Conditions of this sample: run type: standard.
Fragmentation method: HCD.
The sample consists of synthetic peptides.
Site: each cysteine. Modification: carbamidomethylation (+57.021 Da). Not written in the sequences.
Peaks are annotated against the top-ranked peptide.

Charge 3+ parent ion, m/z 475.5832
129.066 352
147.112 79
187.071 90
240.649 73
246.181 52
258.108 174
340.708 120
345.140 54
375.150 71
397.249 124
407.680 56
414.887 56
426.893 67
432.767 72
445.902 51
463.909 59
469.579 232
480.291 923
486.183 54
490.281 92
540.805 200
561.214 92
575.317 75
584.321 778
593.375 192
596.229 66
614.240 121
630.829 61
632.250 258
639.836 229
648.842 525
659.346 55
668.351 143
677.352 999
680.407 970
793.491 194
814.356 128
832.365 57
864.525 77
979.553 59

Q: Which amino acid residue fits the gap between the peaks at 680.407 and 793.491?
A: Subtraction gives 113.084, which matches the residue mass of leucine or isoleucine (L/I) (113.084).

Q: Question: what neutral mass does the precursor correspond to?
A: M = (m/z − 1.00728) × 3 = 1423.728 Da.

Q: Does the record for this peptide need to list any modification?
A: Negative.

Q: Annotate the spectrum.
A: 129.066 is b2, 147.112 is y1, 187.071 is internal GE, 240.649 is y4^2, 246.181 is y2, 258.108 is b3, 340.708 is y6^2, 345.140 is b4, 375.150 is internal GEST, 397.249 is y7^2, 432.767 is y8^2, 469.579 is precursor-H2O^3, 480.291 is y4, 490.281 is y9^2, 540.805 is y10^2, 561.214 is b6, 575.317 is y11-H2O^2, 584.321 is y11^2, 593.375 is y5, 614.240 is b7-H2O, 632.250 is b7, 639.836 is y12-H2O^2, 648.842 is y12^2, 668.351 is y13-H2O^2, 677.352 is y13^2, 680.407 is y6, 793.491 is y7, 814.356 is b9-H2O, 832.365 is b9, 864.525 is y8, 979.553 is y9

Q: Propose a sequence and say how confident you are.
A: AGESTDALSLPHVK
P(correct): 99%

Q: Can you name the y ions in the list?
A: y1, y2, y4, y5, y6, y7, y8, y9, y10, y11, y12 and y13.

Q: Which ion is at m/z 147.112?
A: Peak m/z 147.112 -> y1: the last residue (K), charge 1+.